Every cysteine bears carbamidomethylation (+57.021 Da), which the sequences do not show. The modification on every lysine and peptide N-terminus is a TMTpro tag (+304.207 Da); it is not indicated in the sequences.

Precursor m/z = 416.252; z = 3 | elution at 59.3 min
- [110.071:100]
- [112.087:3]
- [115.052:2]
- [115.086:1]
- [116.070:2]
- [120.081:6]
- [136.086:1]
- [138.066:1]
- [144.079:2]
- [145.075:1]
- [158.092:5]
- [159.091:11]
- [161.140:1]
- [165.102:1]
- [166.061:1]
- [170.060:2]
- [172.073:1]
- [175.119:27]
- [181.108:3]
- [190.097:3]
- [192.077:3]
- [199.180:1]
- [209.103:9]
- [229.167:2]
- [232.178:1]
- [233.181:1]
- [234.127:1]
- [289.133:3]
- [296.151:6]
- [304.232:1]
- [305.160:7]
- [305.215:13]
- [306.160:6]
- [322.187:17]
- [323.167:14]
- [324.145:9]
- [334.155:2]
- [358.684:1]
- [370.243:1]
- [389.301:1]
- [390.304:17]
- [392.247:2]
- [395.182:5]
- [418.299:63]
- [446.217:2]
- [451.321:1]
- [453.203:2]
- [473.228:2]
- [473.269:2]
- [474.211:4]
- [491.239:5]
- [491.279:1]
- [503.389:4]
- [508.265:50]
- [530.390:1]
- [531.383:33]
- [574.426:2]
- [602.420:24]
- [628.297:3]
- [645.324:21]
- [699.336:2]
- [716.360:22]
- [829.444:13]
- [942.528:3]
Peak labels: y(1) (175.119), y(2) (322.187), y(3) (508.265), y(4) (645.324), y(4)^2 (323.167), y(5) (716.360), y(5)^2 (358.684), y(6) (829.444), b(1) (418.299), b(2) (531.383), b(3) (602.420), b(4)^2 (370.243), y(1)-NH3 (158.092), y(2)-NH3 (305.160), y(3)-NH3 (491.239), y(4)-NH3 (628.297), y(5)-NH3 (699.336), a(1) (390.304), a(2) (503.389), a(3) (574.426), int. AH-CO (181.108), int. AH (209.103), int. HW-CO (296.151), int. WF-CO (306.160), int. HW (324.145), int. WF (334.155), int. AHW (395.182), immonium H (110.071), immonium R-NH3 (112.087), immonium F (120.081), immonium W (159.091), tag ion (305.215)
Peptide: LIAHWFR
Reliability: secure, 99%
Next best: -
Modifications: only the fixed ones
Theoretical neutral mass: 1245.7307 Da
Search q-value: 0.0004
Protein's organism: Homo sapiens
Observed mass: 1245.734 Da
Stretches of unproven order: none

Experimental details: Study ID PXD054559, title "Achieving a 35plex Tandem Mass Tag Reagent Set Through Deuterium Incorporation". Species of origin: Homo sapiens. Sample conditions: material: cells. Peptides were produced with trypsin as the protease. Fragmented by HCD.